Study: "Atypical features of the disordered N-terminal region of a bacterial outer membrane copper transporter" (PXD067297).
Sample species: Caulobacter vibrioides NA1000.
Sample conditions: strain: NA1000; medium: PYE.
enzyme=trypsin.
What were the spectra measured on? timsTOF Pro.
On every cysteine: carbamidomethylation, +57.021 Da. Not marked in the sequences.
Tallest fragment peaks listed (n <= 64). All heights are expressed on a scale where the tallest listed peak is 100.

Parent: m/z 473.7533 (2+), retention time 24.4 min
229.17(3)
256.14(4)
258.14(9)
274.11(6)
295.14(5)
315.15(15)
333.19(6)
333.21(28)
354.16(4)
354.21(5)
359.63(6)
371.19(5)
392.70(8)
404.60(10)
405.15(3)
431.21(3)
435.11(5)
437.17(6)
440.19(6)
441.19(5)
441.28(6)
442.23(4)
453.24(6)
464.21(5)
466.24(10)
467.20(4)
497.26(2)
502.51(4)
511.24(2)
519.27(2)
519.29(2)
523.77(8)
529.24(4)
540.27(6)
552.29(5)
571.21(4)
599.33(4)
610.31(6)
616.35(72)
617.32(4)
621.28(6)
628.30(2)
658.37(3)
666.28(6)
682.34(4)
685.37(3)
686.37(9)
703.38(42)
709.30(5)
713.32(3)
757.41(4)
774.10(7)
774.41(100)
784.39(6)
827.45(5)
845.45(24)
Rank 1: TAASPWSVK [very high, 99%]
PTMs: none; Molecular formula: C43H67N11O13; Precursor mass error: +0.1 ppm; Matched intensity: 52%; Bonds covered: 6 of 8; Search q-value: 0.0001; Protein: Localization factor PodJL (podJ, B8GXA0); Position in protein: 2-10; Measured neutral mass: 945.492 Da; Residues whose order the peaks leave open: S7-K9
Peak annotations: 774.41 y7; 616.35 y5; 703.38 y6; 333.21 y3; 845.45 y8; 827.45 y8-H2O; 685.37 y6-H2O; 519.29 y4